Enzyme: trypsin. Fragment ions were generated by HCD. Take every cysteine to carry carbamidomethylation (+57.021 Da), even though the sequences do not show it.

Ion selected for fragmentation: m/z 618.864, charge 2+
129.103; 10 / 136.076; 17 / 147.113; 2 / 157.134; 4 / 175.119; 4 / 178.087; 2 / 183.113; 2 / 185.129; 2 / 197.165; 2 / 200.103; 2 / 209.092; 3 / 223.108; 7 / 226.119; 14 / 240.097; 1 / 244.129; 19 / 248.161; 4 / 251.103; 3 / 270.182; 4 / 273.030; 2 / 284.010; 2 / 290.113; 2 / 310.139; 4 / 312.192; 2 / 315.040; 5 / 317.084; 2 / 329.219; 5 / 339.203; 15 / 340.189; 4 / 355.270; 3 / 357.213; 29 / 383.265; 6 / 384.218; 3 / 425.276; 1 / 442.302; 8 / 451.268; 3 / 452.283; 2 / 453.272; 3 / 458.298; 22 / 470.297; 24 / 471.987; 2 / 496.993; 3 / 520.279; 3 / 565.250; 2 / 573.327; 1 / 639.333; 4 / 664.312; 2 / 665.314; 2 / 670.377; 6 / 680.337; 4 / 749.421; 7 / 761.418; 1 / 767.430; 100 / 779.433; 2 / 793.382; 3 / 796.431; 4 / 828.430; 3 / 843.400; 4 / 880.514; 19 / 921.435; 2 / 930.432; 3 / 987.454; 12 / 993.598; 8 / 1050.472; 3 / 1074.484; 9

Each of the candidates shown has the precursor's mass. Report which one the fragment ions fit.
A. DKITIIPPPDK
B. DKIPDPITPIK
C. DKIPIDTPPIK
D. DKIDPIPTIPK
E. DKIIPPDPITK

DKIIPPDPITK, candidate E.

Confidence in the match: confident, 99%
Peak annotations:
y1-H2O 129.103
y1 147.113
b2-H2O 226.119
b2 244.129
y2 248.161
PPD internal 310.139
PIT internal 312.192
a3 329.219
b3-H2O 339.203
b3-NH3 340.189
KII internal 355.270
b3 357.213
y7²⁺ 384.218
a4 442.302
b4-H2O 452.283
b4-NH3 453.272
y4 458.298
b4 470.297
PPDPI internal 520.279
y5 573.327
y6 670.377
y7-H2O 749.421
b7-H2O 761.418
y7 767.430
b7 779.433
y8 880.514
y9 993.598